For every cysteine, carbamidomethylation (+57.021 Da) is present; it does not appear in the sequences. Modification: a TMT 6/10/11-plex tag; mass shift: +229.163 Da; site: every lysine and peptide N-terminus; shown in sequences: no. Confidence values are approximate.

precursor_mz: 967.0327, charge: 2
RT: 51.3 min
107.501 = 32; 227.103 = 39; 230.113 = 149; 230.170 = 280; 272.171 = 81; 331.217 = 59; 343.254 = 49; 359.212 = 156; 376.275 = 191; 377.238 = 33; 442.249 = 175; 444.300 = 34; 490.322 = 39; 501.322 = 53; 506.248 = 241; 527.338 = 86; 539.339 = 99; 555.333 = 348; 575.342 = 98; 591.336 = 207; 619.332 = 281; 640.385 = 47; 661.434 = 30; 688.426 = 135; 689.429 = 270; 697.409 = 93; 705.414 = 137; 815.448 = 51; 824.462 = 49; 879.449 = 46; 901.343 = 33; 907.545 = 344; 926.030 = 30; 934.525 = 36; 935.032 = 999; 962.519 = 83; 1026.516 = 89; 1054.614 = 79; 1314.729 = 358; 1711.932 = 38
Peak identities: 376.275 (y1), 539.339 (y2), 640.385 (y3), 697.409 (y4), 907.545 (y6), 1054.614 (y7), 1314.729 (y9), 359.212 (b1), 506.248 (b2), 619.332 (b3), 879.449 (b5), 1026.516 (b6), 442.249 (b2-CH4SO), 555.333 (b3-CH4SO), 815.448 (b5-CH4SO), 962.519 (b6-CH4SO), 331.217 (a1), 591.336 (a3), 935.032 (precursor-CH4SO++), 230.170 (whole tag)
Candidate peptides: {"EM[+15.9949]IPYFPLGTYK": "secure, 99%"}
PTMs: oxidation on M2 | Calculated mass: 1932.0473 Da | Precursor error: +1.9 ppm | Matched intensity: 74% | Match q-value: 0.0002 | Species: Oceanidesulfovibrio marinus | Measured neutral mass: 1932.051 Da

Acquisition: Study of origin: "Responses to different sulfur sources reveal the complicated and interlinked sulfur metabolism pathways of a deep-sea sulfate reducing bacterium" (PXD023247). Sample from Oceanidesulfovibrio marinus. The sample: run type: fraction series; strain: CS1; material: cells. The peptides result from digestion with trypsin. The instrument was Q Exactive Plus, and the fragmentation method was HCD.